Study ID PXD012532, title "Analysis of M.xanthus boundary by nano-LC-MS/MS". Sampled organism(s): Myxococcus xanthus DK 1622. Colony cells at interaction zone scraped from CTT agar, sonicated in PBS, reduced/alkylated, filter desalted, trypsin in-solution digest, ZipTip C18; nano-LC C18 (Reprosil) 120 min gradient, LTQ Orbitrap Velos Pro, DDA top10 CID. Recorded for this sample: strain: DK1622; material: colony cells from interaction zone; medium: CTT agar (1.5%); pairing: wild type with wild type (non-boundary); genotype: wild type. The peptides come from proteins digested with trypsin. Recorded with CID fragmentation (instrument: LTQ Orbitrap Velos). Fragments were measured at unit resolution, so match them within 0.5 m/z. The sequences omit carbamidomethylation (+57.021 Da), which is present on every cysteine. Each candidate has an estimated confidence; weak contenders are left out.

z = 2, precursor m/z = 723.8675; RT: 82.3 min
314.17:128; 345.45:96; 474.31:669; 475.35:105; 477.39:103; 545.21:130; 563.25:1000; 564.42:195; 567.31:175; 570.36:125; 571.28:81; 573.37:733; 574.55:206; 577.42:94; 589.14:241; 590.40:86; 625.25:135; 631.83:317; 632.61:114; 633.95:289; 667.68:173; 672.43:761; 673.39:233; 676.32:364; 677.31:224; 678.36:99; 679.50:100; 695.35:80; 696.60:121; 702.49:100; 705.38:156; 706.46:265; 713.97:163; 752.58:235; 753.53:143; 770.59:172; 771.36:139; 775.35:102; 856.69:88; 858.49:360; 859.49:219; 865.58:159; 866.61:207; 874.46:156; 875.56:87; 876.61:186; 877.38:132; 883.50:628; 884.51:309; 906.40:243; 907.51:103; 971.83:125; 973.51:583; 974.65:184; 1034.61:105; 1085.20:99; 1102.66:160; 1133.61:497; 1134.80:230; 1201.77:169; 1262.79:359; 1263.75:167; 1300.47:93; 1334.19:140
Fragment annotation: 474.31 y4, 573.37 y5, 672.43 y6, 858.49 y7, 973.51 y8, 1133.61 y9, 567.31 y9²⁺, 1262.79 y10, 631.83 y10²⁺, 314.17 b3, 589.14 b5, 775.35 b6, 874.46 b7, 475.35 y4 13C, 574.55 y5 13C, 673.39 y6 13C, 859.49 y7 13C, 875.56 b7 13C, 974.65 y8 13C, 1134.80 y9 13C, 1263.75 y10 13C
Likeliest peptide: IAECDWVVEVVK
ID confidence: 0.99
Modified residues: only the fixed ones; Elemental formula: C65H103N15O20S; Calculated mass: 1445.7225 Da; Precursor mass error: -1.4 ppm; Intensity explained: 45%; Bonds covered: 7 of 11; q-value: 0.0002